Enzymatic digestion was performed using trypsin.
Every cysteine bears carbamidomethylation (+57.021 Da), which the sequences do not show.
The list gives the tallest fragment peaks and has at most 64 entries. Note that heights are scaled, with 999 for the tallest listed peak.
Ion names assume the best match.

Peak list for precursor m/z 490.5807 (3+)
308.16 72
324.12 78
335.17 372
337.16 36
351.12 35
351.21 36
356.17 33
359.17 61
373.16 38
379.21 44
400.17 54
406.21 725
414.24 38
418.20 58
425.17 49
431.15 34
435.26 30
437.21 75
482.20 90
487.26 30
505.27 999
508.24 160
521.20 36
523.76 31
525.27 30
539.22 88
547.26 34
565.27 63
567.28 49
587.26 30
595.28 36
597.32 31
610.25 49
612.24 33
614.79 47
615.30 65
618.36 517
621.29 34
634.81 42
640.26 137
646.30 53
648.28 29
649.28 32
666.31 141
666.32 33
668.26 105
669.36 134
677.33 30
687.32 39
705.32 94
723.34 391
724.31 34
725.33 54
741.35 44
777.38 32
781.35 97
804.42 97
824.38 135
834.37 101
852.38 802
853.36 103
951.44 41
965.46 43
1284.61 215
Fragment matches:
335.17	y3
406.21	y4
505.27	y5
618.36	y6
804.42	y8
614.79	y12(2+)
379.21	b4
508.24	b5
565.27	b6
666.32	b7
723.34	b8
852.38	b9
965.46	b10
634.81	y13-NH3(2+)
547.26	b6-H2O
705.32	b8-H2O
834.37	b9-H2O
523.76	b11-H2O(2+)
351.21	a4
824.38	a9
324.12	internal GHE
425.17	internal HEGT
437.21	internal LGHE
Candidate: ALGHEGTGEIVAMGK - 99%
Chemical formula: C62H104N18O21S | Precursor mass error: -9.6 ppm | Intensity explained: 67% | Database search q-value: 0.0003 | Specificity: one end was not made by the enzyme